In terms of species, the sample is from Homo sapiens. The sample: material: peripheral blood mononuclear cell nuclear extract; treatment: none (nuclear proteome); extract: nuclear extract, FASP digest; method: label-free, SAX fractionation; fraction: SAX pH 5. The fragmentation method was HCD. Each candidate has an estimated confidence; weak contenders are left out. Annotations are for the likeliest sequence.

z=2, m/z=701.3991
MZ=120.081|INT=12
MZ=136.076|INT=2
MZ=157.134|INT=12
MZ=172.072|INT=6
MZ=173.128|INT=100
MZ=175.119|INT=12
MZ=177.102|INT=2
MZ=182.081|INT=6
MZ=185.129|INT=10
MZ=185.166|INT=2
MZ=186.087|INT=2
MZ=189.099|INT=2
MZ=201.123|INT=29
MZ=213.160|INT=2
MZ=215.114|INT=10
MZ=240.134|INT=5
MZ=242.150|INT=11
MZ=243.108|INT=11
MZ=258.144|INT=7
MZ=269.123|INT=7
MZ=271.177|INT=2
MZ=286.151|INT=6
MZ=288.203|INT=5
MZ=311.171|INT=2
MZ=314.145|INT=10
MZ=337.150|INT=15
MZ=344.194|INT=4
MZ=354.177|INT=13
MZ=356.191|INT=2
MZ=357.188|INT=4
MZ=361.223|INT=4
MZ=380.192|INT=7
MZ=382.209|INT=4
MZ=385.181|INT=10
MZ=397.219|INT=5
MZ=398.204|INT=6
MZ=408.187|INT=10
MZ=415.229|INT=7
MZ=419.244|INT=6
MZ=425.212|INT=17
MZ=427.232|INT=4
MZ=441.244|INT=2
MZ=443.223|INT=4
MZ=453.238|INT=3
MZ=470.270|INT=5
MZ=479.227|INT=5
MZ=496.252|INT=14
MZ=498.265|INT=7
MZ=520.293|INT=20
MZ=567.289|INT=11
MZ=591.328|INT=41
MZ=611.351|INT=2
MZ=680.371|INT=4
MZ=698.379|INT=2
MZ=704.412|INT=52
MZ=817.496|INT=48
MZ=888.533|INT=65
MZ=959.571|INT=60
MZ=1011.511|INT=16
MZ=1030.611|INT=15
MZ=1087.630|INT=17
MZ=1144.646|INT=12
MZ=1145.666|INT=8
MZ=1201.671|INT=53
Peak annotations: 175.119: y1 | 288.203: y2 | 419.244: y3 | 520.293: y4 | 591.328: y5 | 704.412: y6 | 817.496: y7 | 888.533: y8 | 959.571: y9 | 1030.611: y10 | 1087.630: y11 | 1144.646: y12 | 1201.671: y13 | 201.123: b2 | 258.144: b3 | 443.223: b6 | 698.379: b9 | 271.177: y2-17 | 240.134: b3-18 | 354.177: b5-18 | 425.212: b6-18 | 496.252: b7-18 | 567.289: b8-18 | 680.371: b9-18 | 173.128: a2 | 415.229: a6 | 157.134: int. AL-28 | 172.072: int. GGG | 185.129: int. AL | 186.087: int. GGA | 243.108: int. GGGA
Sequence: SLGGGAAALLATMLR (almost certain)
Molecular formula: C60H108N18O18S
Explained intensity: 77%
Backbone bonds with an ion: 13 of 14
Neutral mass: 1400.784 Da
Order not fixed by the main ion series: S1-L2